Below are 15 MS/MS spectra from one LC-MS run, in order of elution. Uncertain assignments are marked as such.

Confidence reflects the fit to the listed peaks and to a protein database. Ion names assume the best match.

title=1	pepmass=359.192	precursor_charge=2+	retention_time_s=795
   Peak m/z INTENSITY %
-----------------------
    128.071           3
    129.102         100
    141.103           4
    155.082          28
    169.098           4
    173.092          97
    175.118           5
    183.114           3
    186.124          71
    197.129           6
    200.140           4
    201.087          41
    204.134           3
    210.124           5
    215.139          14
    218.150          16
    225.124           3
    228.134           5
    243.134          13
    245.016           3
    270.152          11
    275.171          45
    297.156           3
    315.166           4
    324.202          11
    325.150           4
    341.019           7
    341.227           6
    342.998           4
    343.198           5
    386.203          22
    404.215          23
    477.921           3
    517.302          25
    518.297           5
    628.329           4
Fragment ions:
173.092	a2
186.124	internal GK
275.171	y3
201.087	b2
517.302	y5
404.215	y4
386.203	y4-H2O
218.150	y2
215.139	internal EL-CO
243.134	internal EL
200.140	y2-H2O
628.329	b6
315.166	internal EGK
297.156	internal EGK-H2O
225.124	internal EL-H2O
Top candidate: AELEGKA [0.99]

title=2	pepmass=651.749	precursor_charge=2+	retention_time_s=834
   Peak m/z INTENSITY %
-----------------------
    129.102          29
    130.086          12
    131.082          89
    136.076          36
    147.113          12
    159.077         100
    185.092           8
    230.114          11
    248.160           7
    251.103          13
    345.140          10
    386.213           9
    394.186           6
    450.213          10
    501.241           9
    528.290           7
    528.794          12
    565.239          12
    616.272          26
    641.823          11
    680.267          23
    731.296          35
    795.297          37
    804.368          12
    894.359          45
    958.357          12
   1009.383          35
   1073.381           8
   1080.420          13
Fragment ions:
159.077	b2
131.082	a2
894.359	y7-CH4SO
795.297	y6
136.076	Imm-Y
1009.383	y8-CH4SO
731.296	y6-CH4SO
616.272	y5-CH4SO
680.267	y5
1080.420	y9-CH4SO
565.239	y4
958.357	y7
230.114	b3
450.213	y3
345.140	b4
501.241	y4-CH4SO
386.213	y3-CH4SO
1073.381	y8
Top candidate: SAADYDDDM[Oxidation]QR [0.99]

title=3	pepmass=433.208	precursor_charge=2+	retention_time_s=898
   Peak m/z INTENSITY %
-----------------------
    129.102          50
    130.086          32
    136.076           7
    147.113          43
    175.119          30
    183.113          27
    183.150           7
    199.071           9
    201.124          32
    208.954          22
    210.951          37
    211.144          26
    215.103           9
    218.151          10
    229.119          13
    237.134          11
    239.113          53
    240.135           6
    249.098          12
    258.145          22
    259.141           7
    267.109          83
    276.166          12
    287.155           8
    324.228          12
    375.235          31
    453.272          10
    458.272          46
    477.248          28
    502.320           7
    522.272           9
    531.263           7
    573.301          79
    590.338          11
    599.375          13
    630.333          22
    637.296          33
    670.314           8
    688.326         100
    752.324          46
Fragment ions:
688.326	y6-CH4SO
573.301	y5-CH4SO
752.324	y6
458.272	y4-CH4SO
637.296	y5
201.124	a2
375.235	y3
175.119	y1
229.119	b2
276.166	y2
522.272	y4
259.141	y2-NH3
Top candidate: LDDM[Oxidation]VTR [0.99]

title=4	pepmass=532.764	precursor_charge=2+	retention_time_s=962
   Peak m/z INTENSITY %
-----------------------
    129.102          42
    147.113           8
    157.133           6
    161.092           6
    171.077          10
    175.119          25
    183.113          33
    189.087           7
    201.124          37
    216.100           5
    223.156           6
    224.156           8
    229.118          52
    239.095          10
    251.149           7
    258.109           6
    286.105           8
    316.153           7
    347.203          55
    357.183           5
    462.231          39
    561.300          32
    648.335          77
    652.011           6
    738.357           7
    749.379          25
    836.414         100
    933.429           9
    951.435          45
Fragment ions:
836.414	y8
648.335	y6
347.203	y3
229.118	b2
951.435	y9
462.231	y4
201.124	a2
561.300	y5
175.119	y1
749.379	y7
171.077	internal ST-H2O
933.429	y9-H2O
189.087	internal ST
316.153	b3
161.092	internal ST-CO
Top candidate: LDSTSVDTAR [0.99]

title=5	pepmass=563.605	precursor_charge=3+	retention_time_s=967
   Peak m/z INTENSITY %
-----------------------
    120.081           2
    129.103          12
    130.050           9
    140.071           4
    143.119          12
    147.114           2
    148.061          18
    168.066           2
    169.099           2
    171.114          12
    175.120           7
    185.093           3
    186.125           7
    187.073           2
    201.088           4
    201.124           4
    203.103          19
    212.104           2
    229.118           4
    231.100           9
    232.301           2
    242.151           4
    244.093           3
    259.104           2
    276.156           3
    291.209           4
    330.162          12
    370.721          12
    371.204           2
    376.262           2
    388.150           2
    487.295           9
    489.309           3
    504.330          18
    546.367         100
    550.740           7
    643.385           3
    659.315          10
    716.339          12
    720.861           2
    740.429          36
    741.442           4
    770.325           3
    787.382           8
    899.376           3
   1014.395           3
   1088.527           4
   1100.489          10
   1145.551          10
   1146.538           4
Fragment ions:
203.103	a2
716.339	y7
330.162	y6^2
1145.551	y12
659.315	y6
231.100	b2
787.382	y8
175.120	y1
1088.527	y11
388.150	internal GSQD
720.861	y16-H2O^2
120.081	Imm-F
212.104	internal GPG
Top candidate: TEGAGKGPGFAGPGSQDR [0.90]

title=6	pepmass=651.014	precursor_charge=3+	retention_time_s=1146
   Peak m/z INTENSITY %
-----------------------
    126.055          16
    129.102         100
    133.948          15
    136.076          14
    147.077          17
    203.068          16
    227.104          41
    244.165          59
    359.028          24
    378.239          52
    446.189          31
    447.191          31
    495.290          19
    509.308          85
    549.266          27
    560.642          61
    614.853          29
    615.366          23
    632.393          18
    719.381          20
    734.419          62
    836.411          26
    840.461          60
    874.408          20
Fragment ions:
129.102	y1-H2O
509.308	y5
734.419	y7
560.642	y16^3
840.461	y16^2
244.165	y2
614.853	y12^2
549.266	internal PPPEQ
495.290	internal PPTAK
147.077	a2
Top candidate: SSPPPEQPPTAKPQPPAPK [0.90]

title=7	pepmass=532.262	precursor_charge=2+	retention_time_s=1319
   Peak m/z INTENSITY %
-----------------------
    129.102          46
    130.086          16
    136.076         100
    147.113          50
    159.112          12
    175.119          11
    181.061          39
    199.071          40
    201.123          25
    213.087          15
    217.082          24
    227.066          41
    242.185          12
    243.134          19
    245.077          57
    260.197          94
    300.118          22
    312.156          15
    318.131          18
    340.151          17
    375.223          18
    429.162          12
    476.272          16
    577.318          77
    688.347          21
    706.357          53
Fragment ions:
260.197	y2
577.318	y5
245.077	b2
706.357	y6
147.113	y1
129.102	y1-H2O
227.066	b2-H2O
217.082	a2
300.118	internal TTD-H2O
688.347	y6-H2O
243.134	internal LE
375.223	y3
318.131	internal TTD
340.151	b3-H2O
476.272	y4
130.086	y1-NH3
242.185	y2-H2O
Top candidate: EDLETTDLK [0.99]

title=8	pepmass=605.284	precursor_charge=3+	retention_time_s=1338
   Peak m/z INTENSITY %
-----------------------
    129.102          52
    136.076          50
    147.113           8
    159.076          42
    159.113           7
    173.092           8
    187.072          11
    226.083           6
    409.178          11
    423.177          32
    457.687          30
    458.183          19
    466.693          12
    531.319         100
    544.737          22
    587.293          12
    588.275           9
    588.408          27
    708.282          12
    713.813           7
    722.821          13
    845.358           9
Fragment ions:
136.076	Imm-Y
159.076	a2
423.177	b7^2
457.687	b8-H2O^2
544.737	b10^2
458.183	b8-NH3^2
722.821	b13^2
708.282	b6
466.693	b8^2
187.072	b2
845.358	b7
713.813	b13-H2O^2
Top candidate: DAYKDDHSVGIENHIT [0.85]

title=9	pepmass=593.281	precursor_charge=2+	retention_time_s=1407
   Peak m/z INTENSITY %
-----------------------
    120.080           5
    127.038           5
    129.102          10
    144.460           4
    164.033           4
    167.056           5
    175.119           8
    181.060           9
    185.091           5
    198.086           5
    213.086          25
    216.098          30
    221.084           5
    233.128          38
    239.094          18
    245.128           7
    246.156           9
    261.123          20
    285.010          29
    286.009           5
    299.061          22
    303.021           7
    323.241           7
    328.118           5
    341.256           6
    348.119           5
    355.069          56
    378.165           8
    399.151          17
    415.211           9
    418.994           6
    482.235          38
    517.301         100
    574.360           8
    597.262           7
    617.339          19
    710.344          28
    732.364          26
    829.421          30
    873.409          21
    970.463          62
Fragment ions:
970.463	y8
482.235	y4
216.098	b2
710.344	y6
873.409	y7
175.119	y1
597.262	y5
198.086	b2-H2O
Top candidate: SQPYIDYGSR [0.99]

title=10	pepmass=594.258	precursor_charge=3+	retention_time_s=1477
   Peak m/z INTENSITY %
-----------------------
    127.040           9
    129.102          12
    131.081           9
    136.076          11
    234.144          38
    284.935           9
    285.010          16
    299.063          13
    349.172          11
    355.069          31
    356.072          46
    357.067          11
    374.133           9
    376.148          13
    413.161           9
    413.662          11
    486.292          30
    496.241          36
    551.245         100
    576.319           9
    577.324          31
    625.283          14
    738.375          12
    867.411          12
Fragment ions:
234.144	y2
496.241	y4
625.283	y5
867.411	y7
129.102	y1-H2O
349.172	y3
374.133	internal SGND
Top candidate: GPSGNDGGNSAEIEFDSK [0.90]

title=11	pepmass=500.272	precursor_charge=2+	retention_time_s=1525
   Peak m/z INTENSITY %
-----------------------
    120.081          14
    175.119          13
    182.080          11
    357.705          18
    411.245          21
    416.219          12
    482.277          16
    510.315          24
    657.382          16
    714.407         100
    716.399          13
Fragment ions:
714.407	y6
510.315	y4
411.245	y3
357.705	y6^2
657.382	y5
120.081	Imm-F
175.119	y1
Top candidate: GDIGFVHVR [0.99]

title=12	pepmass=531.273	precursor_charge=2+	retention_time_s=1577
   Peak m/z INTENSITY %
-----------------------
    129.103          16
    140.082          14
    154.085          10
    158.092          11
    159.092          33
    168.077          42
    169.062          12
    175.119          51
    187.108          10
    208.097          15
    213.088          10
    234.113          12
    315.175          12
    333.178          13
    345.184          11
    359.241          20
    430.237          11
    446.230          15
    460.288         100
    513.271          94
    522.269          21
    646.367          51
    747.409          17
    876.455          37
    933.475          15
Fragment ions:
460.288	y4
646.367	y5
175.119	y1
168.077	b2-H2O
876.455	y7
159.092	Imm-W
522.269	precursor-H2O^2
359.241	y3
747.409	y6
933.475	y8
169.062	b2-NH3
315.175	y5-NH3^2
158.092	a2
Top candidate: QGETWTAIR [0.99]

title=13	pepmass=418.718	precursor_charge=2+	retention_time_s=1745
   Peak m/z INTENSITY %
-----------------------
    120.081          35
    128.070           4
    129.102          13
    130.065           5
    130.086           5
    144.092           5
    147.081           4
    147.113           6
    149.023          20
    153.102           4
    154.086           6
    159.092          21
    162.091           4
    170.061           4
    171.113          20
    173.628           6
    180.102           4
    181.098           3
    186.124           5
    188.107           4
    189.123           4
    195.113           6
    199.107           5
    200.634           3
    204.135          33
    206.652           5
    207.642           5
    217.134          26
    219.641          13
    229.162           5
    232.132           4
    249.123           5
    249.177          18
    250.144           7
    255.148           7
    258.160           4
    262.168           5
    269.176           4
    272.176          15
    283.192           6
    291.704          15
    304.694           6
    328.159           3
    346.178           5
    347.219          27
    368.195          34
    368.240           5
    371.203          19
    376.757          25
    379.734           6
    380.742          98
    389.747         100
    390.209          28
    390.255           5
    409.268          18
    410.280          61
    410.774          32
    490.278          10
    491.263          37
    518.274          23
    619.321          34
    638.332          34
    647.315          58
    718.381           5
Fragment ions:
491.263	y4
120.081	Imm-F
368.195	y6^2
638.332	y5
204.135	y2
390.209	y3
159.092	Imm-W
171.113	a2
129.102	y1-H2O
147.113	y1
186.124	y2-H2O
199.107	b2
346.178	b3
130.086	y1-NH3
181.098	b2-H2O
Top candidate: TPFTWGK [0.99]

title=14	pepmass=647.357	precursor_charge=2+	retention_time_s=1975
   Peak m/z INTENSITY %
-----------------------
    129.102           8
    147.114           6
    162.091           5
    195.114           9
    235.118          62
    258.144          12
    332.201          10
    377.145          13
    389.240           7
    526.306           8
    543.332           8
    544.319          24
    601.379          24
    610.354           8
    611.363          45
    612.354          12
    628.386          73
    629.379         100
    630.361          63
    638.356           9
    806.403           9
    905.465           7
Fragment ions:
235.118	b2
544.319	b5-H2O
258.144	y2-H2O
806.403	b7
638.356	precursor-H2O^2
129.102	y1-H2O
389.240	y3
905.465	b8
147.114	y1
Top candidate: HPTLIDEVIEK [0.75]

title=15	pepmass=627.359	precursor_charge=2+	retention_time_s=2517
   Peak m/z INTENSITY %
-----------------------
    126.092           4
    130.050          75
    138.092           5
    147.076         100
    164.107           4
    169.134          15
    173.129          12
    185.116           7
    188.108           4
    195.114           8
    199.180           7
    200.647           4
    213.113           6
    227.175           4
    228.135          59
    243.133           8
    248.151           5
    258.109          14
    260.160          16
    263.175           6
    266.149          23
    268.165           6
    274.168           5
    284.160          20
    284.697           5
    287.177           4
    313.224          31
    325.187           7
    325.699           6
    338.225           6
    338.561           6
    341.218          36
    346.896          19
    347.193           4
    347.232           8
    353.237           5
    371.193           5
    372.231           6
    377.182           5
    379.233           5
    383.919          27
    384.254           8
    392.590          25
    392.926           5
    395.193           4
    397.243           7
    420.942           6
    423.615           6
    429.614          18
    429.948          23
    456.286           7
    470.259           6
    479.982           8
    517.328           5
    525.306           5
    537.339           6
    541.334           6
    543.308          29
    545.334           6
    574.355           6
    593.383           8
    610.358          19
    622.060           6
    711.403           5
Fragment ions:
147.076	y1
130.050	y1-NH3
228.135	b3
341.218	b4
313.224	a4
543.308	y5
266.149	internal PVS-H2O
284.160	internal PVS
260.160	y2
258.109	internal EQ
243.133	y2-NH3
325.187	internal QPV
199.180	internal LI-CO
397.243	internal PVSI
525.306	y5-H2O
711.403	b7
371.193	internal IEQ
227.175	internal LI
347.193	y3
Top candidate: GGLIIEQPVSIQ [0.99]

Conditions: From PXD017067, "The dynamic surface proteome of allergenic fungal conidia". Sample conditions: material: resting conidia. The proteins had been digested by trypsin. Data acquired on Q Exactive.